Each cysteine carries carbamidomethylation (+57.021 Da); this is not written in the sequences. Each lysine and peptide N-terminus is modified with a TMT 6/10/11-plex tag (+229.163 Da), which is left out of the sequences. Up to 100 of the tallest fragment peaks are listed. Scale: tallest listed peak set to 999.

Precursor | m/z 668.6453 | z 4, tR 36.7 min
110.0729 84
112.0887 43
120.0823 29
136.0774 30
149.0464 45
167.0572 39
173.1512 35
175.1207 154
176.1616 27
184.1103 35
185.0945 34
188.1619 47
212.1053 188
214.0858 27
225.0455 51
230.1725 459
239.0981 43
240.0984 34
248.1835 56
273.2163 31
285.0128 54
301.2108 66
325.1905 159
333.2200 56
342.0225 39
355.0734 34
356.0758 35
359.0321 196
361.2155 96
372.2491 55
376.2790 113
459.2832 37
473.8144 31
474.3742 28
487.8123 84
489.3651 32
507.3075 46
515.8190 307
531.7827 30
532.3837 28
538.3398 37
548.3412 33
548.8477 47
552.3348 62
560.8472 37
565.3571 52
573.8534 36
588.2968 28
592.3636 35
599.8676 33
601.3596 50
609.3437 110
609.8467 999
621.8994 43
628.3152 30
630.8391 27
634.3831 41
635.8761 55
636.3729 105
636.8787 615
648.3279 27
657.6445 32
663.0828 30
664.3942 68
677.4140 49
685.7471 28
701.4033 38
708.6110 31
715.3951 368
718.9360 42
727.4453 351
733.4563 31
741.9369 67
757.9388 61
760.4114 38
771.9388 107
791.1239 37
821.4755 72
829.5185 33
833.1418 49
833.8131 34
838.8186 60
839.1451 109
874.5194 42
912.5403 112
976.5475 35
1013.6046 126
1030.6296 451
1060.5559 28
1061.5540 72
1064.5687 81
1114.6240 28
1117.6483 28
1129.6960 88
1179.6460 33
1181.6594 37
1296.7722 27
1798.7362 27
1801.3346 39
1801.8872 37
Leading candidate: AASGTKEDPNLVPSISNKR (prob. 0.99)
Modifications: only the fixed ones; Precursor error: +9.3 ppm; Matched intensity: 55%; Cleavages seen: 13 of 18; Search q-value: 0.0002; Precursor neutral mass: 2670.552 Da
Peak assignments:
* 112.09 = imm. R-NH3
* 175.12 = y1
* 184.11 = int PN-CO
* 185.09 = int PS
* 212.11 = int PN
* 230.17 = intact tag
* 273.22 = a1
* 301.21 = b1
* 325.19 = int PNL
* 372.25 = b2
* 459.28 = b3
* 487.81 = b6++
* 507.31 = y7-NH3++
* 515.82 = y7++
* 532.38 = y2
* 552.33 = b7++
* 565.36 = y8++
* 609.85 = b8++
* 621.90 = y9++
* 664.39 = precursor-NH3++++
* 685.75 = y14+++
* 715.40 = b10++
* 718.94 = y11-NH3++
* 727.45 = y11++
* 733.46 = y4
* 771.94 = b11++
* 791.12 = y18+++
* 821.48 = b12++
* 829.52 = y5-NH3
* 1013.60 = y7-NH3
* 1030.63 = y7
* 1129.70 = y8

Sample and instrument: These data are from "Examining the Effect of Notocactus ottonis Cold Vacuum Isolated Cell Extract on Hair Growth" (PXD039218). Sample details: organism: Mus musculus; material: skin; treatment: vehicle (propylene glycol, ethanol, water); time: 1 week; fraction: 4. Proteins were proteolysed with trypsin. Instrument = Q Exactive; fragmentation = HCD.